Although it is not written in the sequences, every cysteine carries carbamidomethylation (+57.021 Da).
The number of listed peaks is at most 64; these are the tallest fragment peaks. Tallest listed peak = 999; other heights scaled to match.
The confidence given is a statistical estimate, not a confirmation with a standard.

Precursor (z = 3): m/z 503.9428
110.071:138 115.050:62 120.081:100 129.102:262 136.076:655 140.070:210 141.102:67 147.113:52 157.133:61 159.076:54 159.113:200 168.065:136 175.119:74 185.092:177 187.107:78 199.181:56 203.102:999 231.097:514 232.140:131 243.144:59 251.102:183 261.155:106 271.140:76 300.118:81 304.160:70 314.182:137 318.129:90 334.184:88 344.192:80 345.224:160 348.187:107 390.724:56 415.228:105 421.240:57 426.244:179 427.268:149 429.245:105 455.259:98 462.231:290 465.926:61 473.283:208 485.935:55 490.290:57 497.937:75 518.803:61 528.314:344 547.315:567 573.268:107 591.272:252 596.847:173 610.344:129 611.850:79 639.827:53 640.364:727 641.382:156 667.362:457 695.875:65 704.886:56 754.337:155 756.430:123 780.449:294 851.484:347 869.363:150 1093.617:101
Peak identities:
110.071: immonium H
159.113: int. SV-CO
175.119: y1
187.107: int. SV
203.102: a2
231.097: b2
232.140: y2
300.118: b3-H2O
314.182: int. K(gg)A
318.129: b3
334.184: y6^2
345.224: y3
390.724: y7^2
426.244: y8^2
427.268: int. K(gg)AL
429.245: int. SVK(gg)
473.283: y4
497.937: precursor-H2O^3
547.315: y9^2
596.847: y10^2
610.344: y5
640.364: y11^2
667.362: y6
695.875: y12-H2O^2
704.886: y12^2
780.449: y7
851.484: y8
1093.617: y9
Potential peptides:
1) TESVK(gg)ALGHQLGR | 0.99
Calculated monoisotopic mass: 1508.8059 Da | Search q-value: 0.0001 | Protein match: Cytoplasmic dynein 1 heavy chain 1 (Dync1h1, Q9JHU4) | Protein positions: 1911-1923 | Observed mass: 1508.807 Da | Stretches of unproven order: none

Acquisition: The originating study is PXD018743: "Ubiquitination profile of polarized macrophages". The material is from Mus musculus. Experimental condition: material: macrophages; treatment: vehicle (PBS); extract: K-ε-GG ubiquitin remnant peptide enrichment. The proteins were cleaved with trypsin. Fragment spectra were generated by HCD and measured on Q Exactive.